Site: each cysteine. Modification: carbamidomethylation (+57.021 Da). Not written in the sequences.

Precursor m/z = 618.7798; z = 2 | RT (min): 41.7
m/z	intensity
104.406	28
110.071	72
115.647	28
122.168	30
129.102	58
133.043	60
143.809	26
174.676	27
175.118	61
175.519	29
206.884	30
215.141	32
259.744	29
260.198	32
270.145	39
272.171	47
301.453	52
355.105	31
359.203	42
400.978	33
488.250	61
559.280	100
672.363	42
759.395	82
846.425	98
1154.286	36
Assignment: ETCSSLAESPR 99%
Modifications: only the fixed ones; Elemental formula: C48H81N15O21S; Calculated mass: 1235.5452 Da; Mass error: -0.1 ppm; Intensity explained: 49%; Backbone bonds with an ion: 8 of 10; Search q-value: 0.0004; Measured neutral mass: 1235.545 Da; Residues the ladder does not order: E1-C3
Marked peaks: y5 559.28, y8 846.43, y7 759.40, y4 488.25, y1 175.12, immonium C(cam) 133.04, y2 272.17, y3 359.20, y6 672.36

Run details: Sample from Sus scrofa domesticus. Protease for the digest: trypsin. MS/MS on Q Exactive HF, fragmentation by HCD.